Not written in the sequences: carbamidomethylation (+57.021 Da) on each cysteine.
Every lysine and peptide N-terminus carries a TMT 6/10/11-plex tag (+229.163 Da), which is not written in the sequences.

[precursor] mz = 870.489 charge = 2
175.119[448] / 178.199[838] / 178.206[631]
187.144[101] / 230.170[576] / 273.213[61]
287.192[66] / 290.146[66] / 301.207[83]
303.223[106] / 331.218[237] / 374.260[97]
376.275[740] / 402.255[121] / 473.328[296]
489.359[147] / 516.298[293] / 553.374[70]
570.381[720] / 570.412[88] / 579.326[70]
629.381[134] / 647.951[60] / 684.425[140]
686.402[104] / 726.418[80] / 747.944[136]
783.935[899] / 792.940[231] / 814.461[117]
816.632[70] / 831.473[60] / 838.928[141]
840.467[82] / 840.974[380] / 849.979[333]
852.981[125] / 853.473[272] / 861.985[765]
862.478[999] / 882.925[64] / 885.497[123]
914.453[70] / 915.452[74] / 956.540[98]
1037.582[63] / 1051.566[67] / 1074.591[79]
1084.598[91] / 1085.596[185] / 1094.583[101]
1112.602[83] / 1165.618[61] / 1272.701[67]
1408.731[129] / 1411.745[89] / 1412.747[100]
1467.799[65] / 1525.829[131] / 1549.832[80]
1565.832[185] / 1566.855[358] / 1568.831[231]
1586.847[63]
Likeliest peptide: TANLGAGAAQPLRDR - 0.99
Modified residues: only the fixed ones
Share of listed intensity explained: 19%
Backbone bonds with an ion: 11 of 14
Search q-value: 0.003
Measured neutral mass: 1738.963 Da
Annotation:
ion	m/z
y1	175.119
cleaved tag	230.170
y2	290.146
a1	303.223
b1	331.218
a2	374.260
b2	402.255
b3	516.298
b4	629.381
b5	686.402
b7	814.461
b8	885.497
b9	956.540
b10	1084.598

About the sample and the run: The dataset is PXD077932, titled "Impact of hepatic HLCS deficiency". Species: Mus musculus. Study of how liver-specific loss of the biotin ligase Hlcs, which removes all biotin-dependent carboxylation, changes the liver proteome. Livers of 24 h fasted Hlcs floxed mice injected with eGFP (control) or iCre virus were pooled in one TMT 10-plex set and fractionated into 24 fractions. Recorded for this sample: run type: fraction series; material: liver; genotype: Hlcs floxed; time: 24 h fasted; tmt mix: eGFP-injected control and iCre-injected Hlcs liver knockout; fraction: 15. Digestion: trypsin. Acquisition details: instrument Orbitrap Fusion Lumos, fragmentation HCD.